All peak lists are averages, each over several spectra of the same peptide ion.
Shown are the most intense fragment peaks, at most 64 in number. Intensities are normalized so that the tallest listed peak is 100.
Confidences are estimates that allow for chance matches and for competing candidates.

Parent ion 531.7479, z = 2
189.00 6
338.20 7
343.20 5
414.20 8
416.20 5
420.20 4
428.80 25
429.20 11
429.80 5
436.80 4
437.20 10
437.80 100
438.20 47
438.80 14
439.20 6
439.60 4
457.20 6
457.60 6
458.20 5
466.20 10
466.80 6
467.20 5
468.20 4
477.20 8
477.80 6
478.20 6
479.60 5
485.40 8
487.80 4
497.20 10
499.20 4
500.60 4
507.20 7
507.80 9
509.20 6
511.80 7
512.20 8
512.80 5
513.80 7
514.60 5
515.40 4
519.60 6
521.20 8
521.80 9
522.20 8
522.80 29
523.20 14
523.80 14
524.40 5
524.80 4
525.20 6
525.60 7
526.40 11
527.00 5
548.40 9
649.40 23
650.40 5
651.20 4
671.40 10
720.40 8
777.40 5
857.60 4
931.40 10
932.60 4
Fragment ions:
  189.00 b2
  343.20 b4
  414.20 b5
  420.20 y4
  428.80 y10-H2O(2+)
  437.80 y10(2+)
  466.20 y11(2+)
  477.20 y5
  497.20 b6-H2O
  522.80 parent-H2O(2+)
  548.40 y6
  649.40 y7
  650.40 y7 iso1
  720.40 y8
  777.40 y9
  931.40 y11
  932.60 y11 iso1
Interpretation: MGPGATAGGSEK (confidence 0.99)
Elemental formula: C42H71N13O17S
Bonds covered: 8 of 11

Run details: The sample originates from Danio rerio. How were the ions fragmented? By CID. Expect fragment mass errors of up to 0.5 m/z.